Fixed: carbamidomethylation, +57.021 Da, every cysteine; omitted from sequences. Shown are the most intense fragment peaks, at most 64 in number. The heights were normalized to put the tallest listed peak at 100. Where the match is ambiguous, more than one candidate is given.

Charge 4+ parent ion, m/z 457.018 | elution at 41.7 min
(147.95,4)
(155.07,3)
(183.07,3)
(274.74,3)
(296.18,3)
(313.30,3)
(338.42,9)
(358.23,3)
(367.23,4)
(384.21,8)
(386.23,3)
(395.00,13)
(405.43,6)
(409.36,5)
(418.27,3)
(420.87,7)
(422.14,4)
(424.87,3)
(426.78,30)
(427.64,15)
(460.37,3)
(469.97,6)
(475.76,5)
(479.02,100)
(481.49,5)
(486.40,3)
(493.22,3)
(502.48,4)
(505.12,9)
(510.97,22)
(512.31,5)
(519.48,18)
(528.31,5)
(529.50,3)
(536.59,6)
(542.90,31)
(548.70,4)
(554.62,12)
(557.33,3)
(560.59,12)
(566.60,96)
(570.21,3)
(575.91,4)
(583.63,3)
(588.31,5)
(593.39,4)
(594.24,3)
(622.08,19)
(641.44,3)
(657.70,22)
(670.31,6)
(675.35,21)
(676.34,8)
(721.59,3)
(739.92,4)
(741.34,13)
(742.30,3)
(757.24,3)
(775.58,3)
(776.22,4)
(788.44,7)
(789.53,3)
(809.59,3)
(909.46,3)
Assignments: y1 at 147.95, b3-NH3 at 296.18, b3 at 313.30, y6^2+ at 338.42, b4-NH3 at 367.23, b4 at 384.21, y7^2+ at 395.00, y4 at 460.37, y9^2+ at 479.02, y15^3+ at 505.12, b5 at 512.31, b11^2+ at 519.48, y16^3+ at 542.90, y17^3+ at 566.60, b12^2+ at 575.91, y5 at 588.31, y11^2+ at 593.39, y12^2+ at 622.08, y13^2+ at 657.70, y6 at 675.35, y6 M+1 at 676.34, y14^2+ at 721.59, y7 at 788.44, y7 M+1 at 789.53
Ranked matches:
* KALAKAGNDPAISKKLAE | very strong
Modified residues: none; Elemental formula: C80H141N23O25; Calculated mass: 1824.0469 Da; Share of listed intensity explained: 63%; Protein: 40 kDa peptidyl-prolyl cis-trans isomerase (wis2, Q11004); Organism: Schizosaccharomyces pombe; Observed mass: 1824.043 Da; Residues whose order the peaks leave open: N8-D9, P10-A11, K15-A17

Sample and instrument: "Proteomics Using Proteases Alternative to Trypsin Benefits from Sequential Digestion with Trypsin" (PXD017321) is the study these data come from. The sample was taken from Schizosaccharomyces pombe OY26. Conditions of this sample: strain: oy26; material: whole cell lysate; extract: in-gel digest with GluC. The proteins had been digested by Glu-C. Spectra were recorded on LTQ Orbitrap Elite using CID fragmentation. The fragment scans are low resolution (about ±0.5 m/z).